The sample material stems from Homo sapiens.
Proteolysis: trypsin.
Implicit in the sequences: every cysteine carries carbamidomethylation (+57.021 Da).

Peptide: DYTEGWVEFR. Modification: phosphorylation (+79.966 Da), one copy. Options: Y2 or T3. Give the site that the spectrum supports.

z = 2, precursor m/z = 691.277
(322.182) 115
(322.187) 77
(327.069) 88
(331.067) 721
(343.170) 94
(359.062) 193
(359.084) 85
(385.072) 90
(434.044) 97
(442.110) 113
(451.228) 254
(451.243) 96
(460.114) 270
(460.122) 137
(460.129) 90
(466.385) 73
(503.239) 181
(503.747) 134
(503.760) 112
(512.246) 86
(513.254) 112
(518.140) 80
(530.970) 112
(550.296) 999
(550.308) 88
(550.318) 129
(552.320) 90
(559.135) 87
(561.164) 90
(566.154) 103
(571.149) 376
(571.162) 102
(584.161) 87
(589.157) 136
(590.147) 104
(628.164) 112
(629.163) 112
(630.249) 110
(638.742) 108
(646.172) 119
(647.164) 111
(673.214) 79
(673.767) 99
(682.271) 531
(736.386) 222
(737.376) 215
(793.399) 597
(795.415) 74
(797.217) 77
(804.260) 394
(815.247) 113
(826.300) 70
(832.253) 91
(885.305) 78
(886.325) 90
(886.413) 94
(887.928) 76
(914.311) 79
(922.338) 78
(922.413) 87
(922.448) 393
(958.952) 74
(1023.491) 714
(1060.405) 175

The modification resides on Y2; written in full, DY[+79.9663]TEGWVEFR. The assignment to Y2 agrees with b2 at 359.062, y8^2 at 512.246 and y8 at 1023.491, while the assignment to T3 does not.

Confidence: 0.99
Matched peaks: 550.30 [y4] | 331.07 [a2] | 1023.49 [y8] | 793.40 [y6] | 682.27 [parent-H2O^2] | 804.26 [a6] | 922.45 [y7] | 571.15 [b4-H2O] | 460.11 [b3] | 451.23 [y3] | 736.39 [y5] | 359.06 [b2] | 503.24 [y8-H2O^2] | 589.16 [b4] | 646.17 [b5] | 628.16 [b5-H2O] | 832.25 [b6] | 561.16 [a4] | 512.25 [y8^2] | 322.19 [y2]